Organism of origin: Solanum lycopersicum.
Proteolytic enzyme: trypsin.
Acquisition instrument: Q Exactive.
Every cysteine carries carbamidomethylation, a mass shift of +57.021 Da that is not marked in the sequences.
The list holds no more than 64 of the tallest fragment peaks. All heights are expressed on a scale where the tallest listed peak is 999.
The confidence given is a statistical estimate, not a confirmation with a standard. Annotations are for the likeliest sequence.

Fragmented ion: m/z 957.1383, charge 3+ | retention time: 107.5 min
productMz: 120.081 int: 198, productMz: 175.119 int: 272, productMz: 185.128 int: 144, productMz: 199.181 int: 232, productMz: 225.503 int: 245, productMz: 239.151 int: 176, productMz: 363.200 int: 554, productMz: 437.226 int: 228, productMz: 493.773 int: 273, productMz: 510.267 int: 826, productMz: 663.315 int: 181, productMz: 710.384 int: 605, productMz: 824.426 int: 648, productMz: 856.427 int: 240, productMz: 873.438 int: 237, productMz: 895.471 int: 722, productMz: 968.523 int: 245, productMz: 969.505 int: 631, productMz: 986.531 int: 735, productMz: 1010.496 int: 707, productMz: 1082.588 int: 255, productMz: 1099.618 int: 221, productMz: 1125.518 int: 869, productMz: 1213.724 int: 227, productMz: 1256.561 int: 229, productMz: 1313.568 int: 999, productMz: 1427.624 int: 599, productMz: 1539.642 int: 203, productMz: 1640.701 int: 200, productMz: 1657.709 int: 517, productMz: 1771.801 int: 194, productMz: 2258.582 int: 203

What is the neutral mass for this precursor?
The neutral mass is 2868.393 Da, from (m/z − 1.00728) × 3.

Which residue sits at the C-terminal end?
Arginine, i.e. R.

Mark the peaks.
120.081 (b2-H2O^2+) | 175.119 (y1) | 239.151 (b2-H2O) | 363.200 (y3) | 437.226 (b7^2+) | 493.773 (b8^2+) | 510.267 (y4) | 663.315 (b5) | 710.384 (y6) | 824.426 (y7) | 856.427 (b7-NH3) | 873.438 (b7) | 895.471 (y8) | 968.523 (b8-H2O) | 969.505 (b8-NH3) | 986.531 (b8) | 1010.496 (y9) | 1082.588 (b9-NH3) | 1099.618 (b9) | 1125.518 (y10) | 1256.561 (y11) | 1313.568 (y12) | 1427.624 (y13) | 1539.642 (y14-NH3) | 1640.701 (y15-NH3) | 1657.709 (y15)

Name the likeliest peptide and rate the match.
QKYENPLIIITENGMDDANSIFTSR
Estimated confidence: confident, 99%